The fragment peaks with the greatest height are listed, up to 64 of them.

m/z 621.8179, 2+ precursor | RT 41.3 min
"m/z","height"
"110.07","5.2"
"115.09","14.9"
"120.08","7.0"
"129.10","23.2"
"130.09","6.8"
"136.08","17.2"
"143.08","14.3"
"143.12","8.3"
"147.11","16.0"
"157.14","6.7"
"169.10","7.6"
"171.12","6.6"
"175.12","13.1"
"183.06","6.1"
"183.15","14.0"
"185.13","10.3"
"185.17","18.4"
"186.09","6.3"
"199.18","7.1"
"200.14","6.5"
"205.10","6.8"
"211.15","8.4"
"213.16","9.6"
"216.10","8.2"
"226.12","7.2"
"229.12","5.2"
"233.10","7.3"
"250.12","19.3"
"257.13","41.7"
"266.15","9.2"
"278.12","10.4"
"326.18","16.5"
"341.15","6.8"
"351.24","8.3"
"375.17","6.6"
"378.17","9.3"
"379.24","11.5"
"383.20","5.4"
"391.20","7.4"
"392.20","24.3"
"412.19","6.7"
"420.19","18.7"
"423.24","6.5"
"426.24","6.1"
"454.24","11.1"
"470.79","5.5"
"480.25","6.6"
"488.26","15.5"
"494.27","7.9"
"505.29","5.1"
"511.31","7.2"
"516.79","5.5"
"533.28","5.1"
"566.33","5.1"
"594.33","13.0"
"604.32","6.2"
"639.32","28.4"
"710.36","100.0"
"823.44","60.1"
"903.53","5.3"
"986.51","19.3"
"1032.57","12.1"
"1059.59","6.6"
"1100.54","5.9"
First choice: AANYIASETFR (near certain, 99%)
Mods: none
Calculated mass: 1241.6041 Da
Error: +13.8 ppm
Explained intensity: 56%
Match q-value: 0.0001
From protein: Cof-type HAD-IIB family hydrolase (RAK27_11630, A0AAW9KAX8)
Location: 248-258
Measured neutral mass: 1241.621 Da
Explained peaks: 175.12 y_1, 423.24 y_3, 639.32 y_5, 710.36 y_6, 823.44 y_7, 986.51 y_8, 1100.54 y_9, 143.08 b_2, 257.13 b_3, 420.19 b_4, 533.28 b_5, 604.32 b_6, 115.09 a_2, 392.20 a_4, 157.14 int IA-CO, 185.13 int IA, 186.09 int AN, 250.12 int NY-CO, 278.12 int NY, 378.17 int ETF, 391.20 int NYI, 120.08 immonium F, 136.08 immonium Y

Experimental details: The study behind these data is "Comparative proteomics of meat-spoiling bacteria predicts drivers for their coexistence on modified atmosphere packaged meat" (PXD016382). The sample: material: bacterial cells; medium: meat simulation medium; time: exponential growth phase. Cleavage enzyme: trypsin. Instrument used: Q Exactive HF-X. Fragmentation used: HCD.